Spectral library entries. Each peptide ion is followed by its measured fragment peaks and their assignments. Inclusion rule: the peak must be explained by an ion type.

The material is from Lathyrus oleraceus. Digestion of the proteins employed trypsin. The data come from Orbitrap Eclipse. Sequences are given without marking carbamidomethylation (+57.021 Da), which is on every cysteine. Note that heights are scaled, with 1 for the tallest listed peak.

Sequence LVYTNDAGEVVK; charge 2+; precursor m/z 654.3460
129.102,0.026 y1-H2O
130.086,0.034 y1-NH3
136.075,0.455 imm Y
147.113,0.077 y1
185.165,1.000 a2
213.160,0.351 b2
230.079,0.019 int(ND)
235.144,0.056 int(VY-CO)
237.124,0.164 int(YT-CO)
246.181,0.087 y2
247.108,0.025 int(YT-H2O)
263.139,0.025 int(VY)
265.118,0.112 int(YT)
286.140,0.020 int(GEV)
331.124,0.028 int(TND)
345.250,0.082 y3
357.177,0.028 int(AGEV)
373.136,0.023 int(DAGE)
376.224,0.038 b3
402.162,0.019 int(TNDA)
466.738,0.020 y9^2
474.294,0.031 y4
494.188,0.036 int(YTND)
531.314,0.160 y5
539.265,0.133 y10-H2O^2
539.757,0.022 y10-NH3^2
548.270,0.051 y10^2
588.799,0.043 y11-H2O^2
602.351,0.269 y6
717.378,0.205 y7
814.391,0.043 y8-NH3
831.420,0.538 y8
915.443,0.038 y9-NH3
932.466,0.688 y9
1077.519,0.074 y10-H2O
1078.505,0.035 y10-NH3
1095.530,0.993 y10
1194.599,0.061 y11
Confidence in the match: 0.99

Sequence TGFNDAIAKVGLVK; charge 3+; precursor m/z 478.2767
120.080,1.000 imm F
129.101,0.334 y1-H2O
130.085,0.160 y1-NH3
131.080,0.292 a2
147.112,0.258 y1
159.075,0.245 b2
200.138,0.128 int(AK)
230.076,0.242 int(ND)
246.180,0.130 y2
262.116,0.089 int(FN)
301.113,0.225 int(NDA)
357.745,0.052 y7^2
369.248,0.055 int(VGLV)
377.145,0.134 int(FND)
398.277,0.069 y4-H2O
403.160,0.061 b4-NH3
414.195,0.058 int(NDAI)
414.287,0.067 y8^2
416.285,0.197 y4
448.184,0.076 int(FNDA)
449.808,0.161 y9^2
507.321,0.157 y10^2
515.355,0.227 y5
535.213,0.043 b5
555.829,0.083 y11-NH3^2
564.342,0.524 y11^2
606.253,0.051 b6
637.877,0.320 y12^2
643.450,0.266 y6
666.388,0.353 y13^2
714.487,0.793 y7
827.572,0.423 y8
898.608,0.239 y9
1013.638,0.210 y10
1127.678,0.093 y11
Confidence in the match: 0.99